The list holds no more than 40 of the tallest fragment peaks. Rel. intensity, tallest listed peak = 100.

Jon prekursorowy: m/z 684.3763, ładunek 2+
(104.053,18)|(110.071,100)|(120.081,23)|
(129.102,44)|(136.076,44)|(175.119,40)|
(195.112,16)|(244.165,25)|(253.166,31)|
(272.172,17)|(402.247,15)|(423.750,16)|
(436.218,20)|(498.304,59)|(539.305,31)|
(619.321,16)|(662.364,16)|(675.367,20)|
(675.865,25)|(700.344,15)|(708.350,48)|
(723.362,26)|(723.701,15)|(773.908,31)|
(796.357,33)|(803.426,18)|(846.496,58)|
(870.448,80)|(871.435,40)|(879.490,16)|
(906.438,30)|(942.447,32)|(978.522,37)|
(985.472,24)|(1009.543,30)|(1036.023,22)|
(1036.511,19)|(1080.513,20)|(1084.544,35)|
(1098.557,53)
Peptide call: IRLDGLTYGGFR
Match confidence: 90%
PTMs: none | Calculated mass: 1366.7357 Da | Mass error: +1.7 ppm | Intensity explained: 34% | Cleavages seen: 5 of 11 | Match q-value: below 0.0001 | From protein: Uncharacterized protein (Amuc_1786, B2UMP8) | Position in protein: 221-232 | Species: Akkermansia muciniphila | Order taken from the database: I1-R2, G5-L6, T7-F11
Fragment annotation:
(104.053,18) <unassigned>|(110.071,100) <unassigned>|(120.081,23) <imm F>|
(129.102,44) <unassigned>|(136.076,44) <imm Y>|(175.119,40) <y1>|
(195.112,16) <unassigned>|(244.165,25) <unassigned>|(253.166,31) <b2-NH3>|
(272.172,17) <unassigned>|(402.247,15) <unassigned>|(423.750,16) <unassigned>|
(436.218,20) <unassigned>|(498.304,59) <b4>|(539.305,31) <unassigned>|
(619.321,16) <y11-NH3++>|(662.364,16) <unassigned>|(675.367,20) <parent-H2O++>|
(675.865,25) <parent-NH3++>|(700.344,15) <y6>|(708.350,48) <unassigned>|
(723.362,26) <unassigned>|(723.701,15) <unassigned>|(773.908,31) <unassigned>|
(796.357,33) <unassigned>|(803.426,18) <unassigned>|(846.496,58) <unassigned>|
(870.448,80) <y8>|(871.435,40) <unassigned>|(879.490,16) <unassigned>|
(906.438,30) <unassigned>|(942.447,32) <unassigned>|(978.522,37) <unassigned>|
(985.472,24) <y9>|(1009.543,30) <unassigned>|(1036.023,22) <unassigned>|
(1036.511,19) <unassigned>|(1080.513,20) <unassigned>|(1084.544,35) <unassigned>|
(1098.557,53) <y10>

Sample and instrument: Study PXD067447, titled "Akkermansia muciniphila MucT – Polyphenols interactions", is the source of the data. The material is from Akkermansia muciniphila ATCC BAA-835. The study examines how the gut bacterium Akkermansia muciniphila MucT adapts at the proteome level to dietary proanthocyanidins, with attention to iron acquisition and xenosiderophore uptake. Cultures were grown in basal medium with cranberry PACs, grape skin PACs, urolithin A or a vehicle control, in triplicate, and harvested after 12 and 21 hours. Experimental condition: strain: MucT (ATCC BAA-835); material: cells; medium: basal medium; treatment: vehicle control; time: 21 h. Proteins were cut into peptides with trypsin. Which instrument and fragmentation? Orbitrap Exploris 480 and HCD.